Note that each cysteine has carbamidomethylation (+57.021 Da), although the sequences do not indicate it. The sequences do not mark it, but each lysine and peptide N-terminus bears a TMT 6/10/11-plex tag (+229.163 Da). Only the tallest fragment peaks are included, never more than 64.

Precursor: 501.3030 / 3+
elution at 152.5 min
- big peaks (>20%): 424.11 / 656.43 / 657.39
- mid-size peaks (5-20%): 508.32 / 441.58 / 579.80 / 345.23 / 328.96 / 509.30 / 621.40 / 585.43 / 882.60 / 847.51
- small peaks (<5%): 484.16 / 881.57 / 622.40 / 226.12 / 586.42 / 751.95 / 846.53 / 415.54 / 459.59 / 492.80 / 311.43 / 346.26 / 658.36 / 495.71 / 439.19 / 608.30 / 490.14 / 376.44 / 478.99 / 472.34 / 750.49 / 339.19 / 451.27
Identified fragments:
424.11 y7^2
656.43 b4
508.32 y4
441.58 b6^2
345.23 y3
621.40 y5
585.43 b3
881.57 b6
846.53 y7
459.59 y8^2
311.43 y5^2
472.34 b2
Best match: LEIAPQIYGLR
Est. probability: 99%
Not ruled out: nothing close
Chemical formula: C67[13C]4H117N16[15N]O18 | Monoisotopic mass: 1500.8867 Da | Protein: TBC1 domain family member 5 (TBC1D5, Q92609) | Position in protein: 323-333 | Organism: Homo sapiens | Measured neutral mass: 1500.887 Da

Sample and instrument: Species: Homo sapiens. Sample conditions: run type: fraction series; strain: Jurkat; material: cells; health: T-cell acute lymphoblastic leukemia cell line; time: 4 hours; tmt channels: vehicle (DMSO) x3, ALV1 1 µM, ALV2 1 µM; fraction: 8. Digestion enzyme: trypsin. Fragmentation: CID; instrument: Orbitrap Fusion Lumos. Fragment m/z values are accurate only to about 0.5.